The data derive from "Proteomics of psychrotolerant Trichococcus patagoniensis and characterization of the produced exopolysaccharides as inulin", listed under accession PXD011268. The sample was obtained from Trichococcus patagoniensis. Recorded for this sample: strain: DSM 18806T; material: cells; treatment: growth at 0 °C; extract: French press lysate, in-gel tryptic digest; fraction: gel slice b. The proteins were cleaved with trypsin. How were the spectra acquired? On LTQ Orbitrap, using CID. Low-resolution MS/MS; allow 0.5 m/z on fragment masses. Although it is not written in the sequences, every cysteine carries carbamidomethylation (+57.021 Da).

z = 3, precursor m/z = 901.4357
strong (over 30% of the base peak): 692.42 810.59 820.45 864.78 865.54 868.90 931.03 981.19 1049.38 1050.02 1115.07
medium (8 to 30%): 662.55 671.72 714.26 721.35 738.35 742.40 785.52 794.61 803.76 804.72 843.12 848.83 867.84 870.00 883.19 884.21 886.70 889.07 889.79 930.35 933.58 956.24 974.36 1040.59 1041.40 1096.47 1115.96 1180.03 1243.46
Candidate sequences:
#1 TGDAEMHTMPTSTVFYLKFNQQR, 99%
PTMs: none
Elemental formula: C118H180N32O37S2
Calculated monoisotopic mass: 2701.2629 Da
Precursor mass error: +8.3 ppm
Bond coverage: 13 of 22
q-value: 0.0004
Source protein: Oligopeptide transport system substrate-binding protein (C8U37_10833, A0A2T5IKW5)
Location: 288-310
Peak labels: 692.42 = y5, 820.45 = y6, 933.58 = y7, 1096.47 = y8, 1243.46 = y9, 864.78 = y14 2+, 930.35 = y15 2+, 981.19 = y16 2+, 1050.02 = y17 2+, 1115.07 = y18 2+, 1180.03 = y19 2+, 810.59 = y20 3+, 867.84 = y22 3+, 742.40 = b7, 974.36 = b9, 803.76 = b15 2+, 721.35 = b14-H2O 2+